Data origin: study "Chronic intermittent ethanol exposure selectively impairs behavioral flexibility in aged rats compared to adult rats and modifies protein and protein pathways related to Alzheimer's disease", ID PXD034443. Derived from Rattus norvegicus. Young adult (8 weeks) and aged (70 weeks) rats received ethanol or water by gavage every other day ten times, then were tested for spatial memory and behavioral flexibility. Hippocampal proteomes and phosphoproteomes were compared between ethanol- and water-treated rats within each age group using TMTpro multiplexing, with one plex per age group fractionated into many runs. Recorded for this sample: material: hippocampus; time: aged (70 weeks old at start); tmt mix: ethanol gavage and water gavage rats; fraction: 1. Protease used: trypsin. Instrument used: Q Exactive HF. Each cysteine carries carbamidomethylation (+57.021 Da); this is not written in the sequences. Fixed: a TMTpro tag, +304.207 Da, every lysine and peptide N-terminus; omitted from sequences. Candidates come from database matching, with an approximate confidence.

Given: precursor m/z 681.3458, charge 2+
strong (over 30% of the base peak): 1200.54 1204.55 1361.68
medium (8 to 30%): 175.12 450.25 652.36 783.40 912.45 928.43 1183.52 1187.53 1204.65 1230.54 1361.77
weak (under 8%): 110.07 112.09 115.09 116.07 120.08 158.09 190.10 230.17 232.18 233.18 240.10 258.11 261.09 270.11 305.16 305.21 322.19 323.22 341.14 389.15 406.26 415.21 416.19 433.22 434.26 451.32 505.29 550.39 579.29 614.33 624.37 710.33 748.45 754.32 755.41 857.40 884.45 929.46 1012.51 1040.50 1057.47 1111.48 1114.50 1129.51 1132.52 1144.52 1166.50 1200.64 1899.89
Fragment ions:
- y1, 175.12
- y2, 322.19
- y3, 450.25
- y4, 579.29
- y5, 710.33
- y6, 857.40
- y7, 928.43
- b1, 434.26
- b2, 505.29
- b3, 652.36
- b4, 783.40
- b5, 912.45
- b6, 1040.50
- y1-NH3, 158.09
- y2-NH3, 305.16
- y3-NH3, 433.22
- a1, 406.26
- a3, 624.37
- a4, 755.41
- a5, 884.45
- a6, 1012.51
- prec, 1361.68
- int. MEQ, 389.15
- R-NH3 immonium, 112.09
- F immonium, 120.08
- intact tag, 305.21
Plausible peptides: {"EAFMEQFR": "99%"}
Modifications: only the fixed ones; Molecular formula: C55[13C]7H93N13[15N]2O17S; Calculated monoisotopic mass: 1360.6770 Da; Error: +0.0 ppm; Matched intensity: 34%; Source protein: Tubulin gamma-1 chain (Tubg1, P83888); Protein positions: 402-409; Protein's organism: Rattus norvegicus; Order not fixed by the main ion series: none